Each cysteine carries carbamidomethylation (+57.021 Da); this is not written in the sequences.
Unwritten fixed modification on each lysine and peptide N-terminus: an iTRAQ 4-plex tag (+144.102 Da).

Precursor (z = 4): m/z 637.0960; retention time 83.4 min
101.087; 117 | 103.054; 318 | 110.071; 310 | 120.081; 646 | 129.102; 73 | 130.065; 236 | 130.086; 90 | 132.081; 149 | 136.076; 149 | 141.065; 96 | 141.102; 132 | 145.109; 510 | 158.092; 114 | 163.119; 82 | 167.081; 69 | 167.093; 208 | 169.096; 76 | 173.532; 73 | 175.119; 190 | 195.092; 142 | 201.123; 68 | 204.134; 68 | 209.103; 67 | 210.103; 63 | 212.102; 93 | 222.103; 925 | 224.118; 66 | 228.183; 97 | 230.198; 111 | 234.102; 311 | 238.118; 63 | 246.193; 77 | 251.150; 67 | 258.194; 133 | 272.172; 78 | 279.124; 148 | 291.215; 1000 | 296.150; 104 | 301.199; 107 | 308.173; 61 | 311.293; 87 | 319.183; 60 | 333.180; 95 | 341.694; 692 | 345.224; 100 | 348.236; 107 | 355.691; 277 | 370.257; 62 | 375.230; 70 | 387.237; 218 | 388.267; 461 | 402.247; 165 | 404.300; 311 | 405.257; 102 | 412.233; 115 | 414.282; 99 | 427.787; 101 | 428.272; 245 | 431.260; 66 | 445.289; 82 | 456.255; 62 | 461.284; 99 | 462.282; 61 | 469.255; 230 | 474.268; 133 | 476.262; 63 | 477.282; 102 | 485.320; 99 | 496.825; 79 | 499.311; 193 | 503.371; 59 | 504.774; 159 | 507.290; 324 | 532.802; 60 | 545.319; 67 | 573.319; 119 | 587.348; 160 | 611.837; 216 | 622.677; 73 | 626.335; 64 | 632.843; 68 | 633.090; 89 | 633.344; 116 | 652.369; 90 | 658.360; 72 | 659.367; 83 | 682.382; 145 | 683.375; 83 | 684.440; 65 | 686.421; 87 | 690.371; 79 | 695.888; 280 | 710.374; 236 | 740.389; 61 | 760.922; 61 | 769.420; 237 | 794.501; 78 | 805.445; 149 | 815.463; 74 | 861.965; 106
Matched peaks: {"175.119": "y1", "345.224": "y3", "474.268": "y4", "587.348": "y5", "686.421": "y6", "815.463": "y7", "652.369": "y10²⁺", "695.888": "y11²⁺", "769.420": "y12²⁺", "861.965": "y14²⁺", "658.360": "y16³⁺", "258.194": "b1", "387.237": "b2", "573.319": "b3", "710.374": "b4", "355.691": "b4²⁺", "412.233": "b5²⁺", "469.255": "b6²⁺", "504.774": "b7²⁺", "158.092": "y1-NH3", "456.255": "y4-H2O", "805.445": "b5-H2O", "230.198": "a1", "545.319": "a3", "682.382": "a4", "632.843": "p-NH3⁴⁺", "461.284": "int STK", "110.071": "imm. H", "120.081": "imm. F", "145.109": "whole tag", "633.090": "p-NH3⁴⁺ 13C", "633.344": "p-NH3⁴⁺ 13C2"}
Assignment: IEWHLNAFSTKDEVIEAVR [very high]
Mods: only the fixed ones
Chemical formula: C110[13C]6H181N29[15N]2O33
Cleavages seen: 15 of 18
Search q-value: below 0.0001
Order taken from the database: T10-D12, A17-V18

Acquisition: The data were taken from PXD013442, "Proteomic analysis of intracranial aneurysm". Taxonomy: Homo sapiens. Conditions of this sample: material: brain vessel tissue; groups in itraq mix: control and three intracranial aneurysm subgroups (pooled). Proteins were digested with trypsin. Instrument: LTQ Orbitrap; fragmentation: HCD.